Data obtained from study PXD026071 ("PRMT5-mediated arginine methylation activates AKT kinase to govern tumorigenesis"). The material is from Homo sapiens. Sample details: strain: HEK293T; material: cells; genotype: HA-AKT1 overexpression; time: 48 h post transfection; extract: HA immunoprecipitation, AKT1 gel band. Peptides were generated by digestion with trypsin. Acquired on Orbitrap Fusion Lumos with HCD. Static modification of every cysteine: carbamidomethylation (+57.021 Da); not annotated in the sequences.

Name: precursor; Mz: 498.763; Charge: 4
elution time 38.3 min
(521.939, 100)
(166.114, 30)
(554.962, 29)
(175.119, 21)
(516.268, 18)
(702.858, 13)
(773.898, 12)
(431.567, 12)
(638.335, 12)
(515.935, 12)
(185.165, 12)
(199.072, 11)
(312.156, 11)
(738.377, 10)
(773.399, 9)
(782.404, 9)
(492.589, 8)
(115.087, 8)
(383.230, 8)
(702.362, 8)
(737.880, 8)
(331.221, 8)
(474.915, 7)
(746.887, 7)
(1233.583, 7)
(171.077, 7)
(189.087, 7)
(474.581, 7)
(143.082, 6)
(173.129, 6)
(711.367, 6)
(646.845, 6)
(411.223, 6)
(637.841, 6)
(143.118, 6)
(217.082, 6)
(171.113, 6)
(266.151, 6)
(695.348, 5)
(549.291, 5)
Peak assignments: 175.119 (y1), 331.221 (y2), 166.114 (y2²⁺), 646.845 (y11²⁺), 431.567 (y11³⁺), 711.367 (y12²⁺), 474.581 (y12³⁺), 746.887 (y13²⁺), 782.404 (y14²⁺), 521.939 (y14³⁺), 554.962 (y15³⁺), 217.082 (b2), 773.898 (b15²⁺), 516.268 (b15³⁺), 637.841 (y11-H2O²⁺), 638.335 (y11-NH3²⁺), 702.362 (y12-H2O²⁺), 702.858 (y12-NH3²⁺), 737.880 (y13-H2O²⁺), 738.377 (y13-NH3²⁺), 773.399 (y14-H2O²⁺), 199.072 (b2-H2O), 312.156 (b3-H2O), 411.223 (b4-H2O), 189.087 (a2), 115.087 (internal-AA-CO), 143.082 (internal-AA), 143.118 (internal-VA-CO), 171.113 (internal-VA), 474.915 (y12³⁺ iso1)
Ranked matches:
1. ESLVAAESGRKPYTGDRR, probability 99%
Formula: C83H138N28O29; Theoretical neutral mass: 1991.0185 Da; Explained intensity: 84%; Backbone bonds with an ion: 9 of 17; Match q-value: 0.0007; Neutral mass: 1991.023 Da; Residues the ladder does not order: E1-S2, S8-G15